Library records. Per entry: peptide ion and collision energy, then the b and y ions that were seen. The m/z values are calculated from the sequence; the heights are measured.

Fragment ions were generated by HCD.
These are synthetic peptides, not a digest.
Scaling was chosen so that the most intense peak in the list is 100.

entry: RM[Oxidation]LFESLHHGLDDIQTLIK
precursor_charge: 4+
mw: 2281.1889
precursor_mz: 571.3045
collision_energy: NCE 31
mz: [147.113, 187.144, 260.197, 282.652, 304.144, 373.281, 408.870, 417.228, 418.235, 446.564, 474.329, 484.907, 523.249, 564.296, 584.290, 602.387, 612.801, 626.848, 669.343, 693.339, 715.471, 726.856, 780.371, 784.370, 795.436, 830.498, 840.912, 859.957, 893.455, 904.941, 945.525, 1030.514]
intensity: [23, 3, 19, 1, 7, 9, 2, 27, 6, 2, 31, 15, 44, 13, 7, 50, 13, 2, 8, 9, 9, 14, 6, 100, 12, 8, 20, 7, 5, 2, 7, 11]
assignment: ["y1", "y3^2", "y2", "b4^2", "b2", "y3", "b10^3", "b3", "y11^3", "b11^3", "y4", "b12^3", "b13^3", "b4", "b9^2", "y5", "b10^2", "y11^2", "b11^2", "b5", "y6", "b12^2", "b6", "b13^2", "y14^2", "y7", "b14^2", "y15^2", "b7", "b15^2", "y8", "b8"]

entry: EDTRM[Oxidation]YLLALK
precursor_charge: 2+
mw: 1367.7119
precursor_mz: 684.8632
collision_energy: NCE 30
mz: [147.113, 245.077, 260.197, 331.234, 406.666, 444.318, 463.208, 519.750, 555.268, 557.402, 562.828, 620.342, 925.408, 1038.492, 1109.530, 1222.614]
intensity: [53, 2, 39, 22, 3, 10, 16, 13, 7, 3, 100, 3, 17, 17, 44, 19]
assignment: ["y1", "b2", "y2", "y3", "b6^2", "y4", "b7^2", "b8^2", "b9^2", "y5", "y9^2", "y10^2", "b7", "b8", "b9", "b10"]

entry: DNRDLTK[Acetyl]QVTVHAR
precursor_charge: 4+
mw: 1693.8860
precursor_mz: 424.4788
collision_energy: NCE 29
mz: [175.119, 192.111, 228.138, 241.645, 246.156, 251.106, 292.169, 327.526, 341.703, 358.172, 361.209, 383.215, 386.178, 405.733, 482.283, 489.279, 490.785, 501.205, 541.309, 583.331, 614.289, 682.399, 715.337, 810.458]
intensity: [34, 32, 8, 10, 36, 12, 22, 15, 15, 12, 9, 91, 21, 11, 47, 11, 30, 78, 4, 100, 39, 66, 33, 37]
assignment: ["y1", "y3^2", "y6^3", "y4^2", "y2", "b4^2", "y5^2", "y8^3", "y6^2", "b6^2", "y9^3", "y3", "b3", "y7^2", "y4", "y12^3", "y8^2", "b4", "y9^2", "y5", "b5", "y6", "b6", "y7"]

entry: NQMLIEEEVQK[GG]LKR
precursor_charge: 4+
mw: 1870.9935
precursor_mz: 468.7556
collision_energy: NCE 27
mz: [175.119, 243.109, 295.859, 303.214, 329.722, 374.149, 393.751, 416.298, 443.285, 462.596, 487.233, 500.291, 507.806, 572.328, 600.317, 636.849, 658.436, 693.391, 729.360, 749.933, 786.494, 885.563]
intensity: [14, 41, 2, 7, 5, 63, 16, 7, 46, 4, 69, 4, 55, 96, 19, 100, 12, 20, 7, 7, 11, 6]
assignment: ["y1", "b2", "y6^3", "y2", "y4^2", "b3", "y5^2", "y3", "y6^2", "y10^3", "b4", "y11^3", "y7^2", "y8^2", "b5", "y9^2", "y4", "y10^2", "b6", "y11^2", "y5", "y6"]

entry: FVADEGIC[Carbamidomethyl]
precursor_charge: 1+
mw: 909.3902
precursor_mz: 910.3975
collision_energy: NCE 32
mz: [179.048, 247.144, 292.133, 318.181, 349.154, 433.208, 478.197, 562.251, 593.224, 619.272, 664.261, 732.356]
intensity: [100, 63, 33, 27, 11, 38, 10, 14, 3, 30, 6, 5]
assignment: ["y1", "b2", "y2", "b3", "y3", "b4", "y4", "b5", "y5", "b6", "y6", "b7"]

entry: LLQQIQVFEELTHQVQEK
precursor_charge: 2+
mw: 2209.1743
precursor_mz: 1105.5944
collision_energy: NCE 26
mz: [276.155, 355.234, 404.214, 483.293, 503.282, 596.377, 631.341, 724.435, 768.400, 823.504, 869.448, 928.481, 970.572, 982.532, 992.510, 1032.542, 1099.615, 1111.574, 1228.657, 1240.617, 1387.685, 1486.754, 1614.812]
intensity: [9, 36, 35, 58, 30, 65, 37, 38, 48, 46, 44, 39, 9, 31, 100, 23, 11, 37, 12, 52, 97, 37, 43]
assignment: ["y2", "b3", "y3", "b4", "y4", "b5", "y5", "b6", "y6", "b7", "y7", "y15^2", "b8", "y8", "y16^2", "b17^2", "b9", "y9", "b10", "y10", "y11", "y12", "y13"]

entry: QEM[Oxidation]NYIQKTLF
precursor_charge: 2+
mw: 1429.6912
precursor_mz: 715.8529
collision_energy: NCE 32
mz: [166.086, 258.108, 279.170, 380.218, 405.144, 508.313, 519.187, 576.771, 636.372, 682.250, 749.456, 795.334, 912.519, 923.393, 1026.562, 1152.535, 1173.597]
intensity: [100, 58, 67, 6, 28, 92, 14, 11, 50, 33, 31, 31, 8, 28, 8, 8, 8]
assignment: ["y1", "b2", "y2", "y3", "b3", "y4", "b4", "b9^2", "y5", "b5", "y6", "b6", "y7", "b7", "y8", "b9", "y9"]

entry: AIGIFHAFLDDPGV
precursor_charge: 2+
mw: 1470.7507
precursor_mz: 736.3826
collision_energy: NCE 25
mz: [175.108, 185.128, 242.150, 272.160, 355.234, 387.187, 502.214, 600.806, 615.298, 639.361, 649.332, 677.843, 710.398, 762.367, 857.467, 970.551, 1085.578, 1117.531, 1200.605, 1287.637, 1354.679]
intensity: [2, 5, 3, 100, 1, 16, 2, 6, 4, 4, 5, 8, 7, 1, 10, 11, 16, 4, 68, 7, 5]
assignment: ["y2", "b2", "b3", "y3", "b4", "y4", "y5", "b11^2", "y6", "b6", "b12^2", "b13^2", "b7", "y7", "b8", "b9", "b10", "y10", "b11", "y12", "b13"]